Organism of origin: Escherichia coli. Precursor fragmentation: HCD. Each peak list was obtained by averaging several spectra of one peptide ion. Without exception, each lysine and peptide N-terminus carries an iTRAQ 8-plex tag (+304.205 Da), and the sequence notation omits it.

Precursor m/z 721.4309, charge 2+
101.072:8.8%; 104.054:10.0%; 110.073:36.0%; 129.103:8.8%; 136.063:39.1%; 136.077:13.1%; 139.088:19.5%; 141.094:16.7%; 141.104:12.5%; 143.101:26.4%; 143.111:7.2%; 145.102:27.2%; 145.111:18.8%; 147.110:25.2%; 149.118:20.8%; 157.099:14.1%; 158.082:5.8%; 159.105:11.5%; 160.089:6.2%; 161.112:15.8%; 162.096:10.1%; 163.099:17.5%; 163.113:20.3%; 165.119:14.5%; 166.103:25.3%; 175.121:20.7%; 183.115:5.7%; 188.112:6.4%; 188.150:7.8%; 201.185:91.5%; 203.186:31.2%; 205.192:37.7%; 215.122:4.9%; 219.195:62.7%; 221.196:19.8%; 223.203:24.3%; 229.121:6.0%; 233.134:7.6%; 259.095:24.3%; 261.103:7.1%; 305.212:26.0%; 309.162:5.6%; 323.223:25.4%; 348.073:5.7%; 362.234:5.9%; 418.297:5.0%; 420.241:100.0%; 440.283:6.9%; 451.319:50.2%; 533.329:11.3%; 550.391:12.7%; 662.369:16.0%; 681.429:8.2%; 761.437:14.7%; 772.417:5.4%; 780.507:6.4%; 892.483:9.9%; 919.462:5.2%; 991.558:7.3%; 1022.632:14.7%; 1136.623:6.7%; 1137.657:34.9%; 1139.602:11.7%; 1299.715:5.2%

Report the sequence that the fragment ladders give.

Converting the precursor at m/z 721.4309 (2+) to neutral mass gives 1440.847 Da.

y ladder from the C-terminus, baseline water + proton = 19.018:
y1 451.319: +432.301 = K(+304.21)
y2 550.391: +99.072 = V
y3 681.429: +131.038 = M
y4 780.507: +99.078 = V
y6 1022.632: +242.125 = tentatively E + L/I, order unknown
Subtracting the last y ion from MH+: 419.22 = perhaps D, after taking off the terminal +304.21

The b-ion series, read from the N-terminus, with a start of 1.007 (one proton):
b1 420.241: +419.234 = perhaps D, after taking off the terminal +304.21
b2 533.329: +113.088 = L/I
b3 662.369: +129.040 = E
b4 761.437: +99.068 = V
b5 892.483: +131.046 = M
b6 991.558: +99.075 = V
Last b -> MH+ - H2O (whole peptide): 432.29 = K(+304.21)

Sequence with mass gaps: <419.234>LEVMVK. Leu and Ile weigh the same, so both are written L.

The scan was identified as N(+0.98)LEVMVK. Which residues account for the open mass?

- (+304.21)-N(+0.98): calculated 419.232, observed 419.234
The peptide's calculated mass is 1440.847 Da.

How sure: 99%
Marked peaks:
mz,ion
420.241,b(1)
451.319,y(1)
305.212,intact tag
662.369,b(3)
761.437,b(4)
1022.632,y(6)
550.391,y(2)
533.329,b(2)
104.054,Imm-M
892.483,b(5)
681.429,y(3)
991.558,b(6)
780.507,y(4)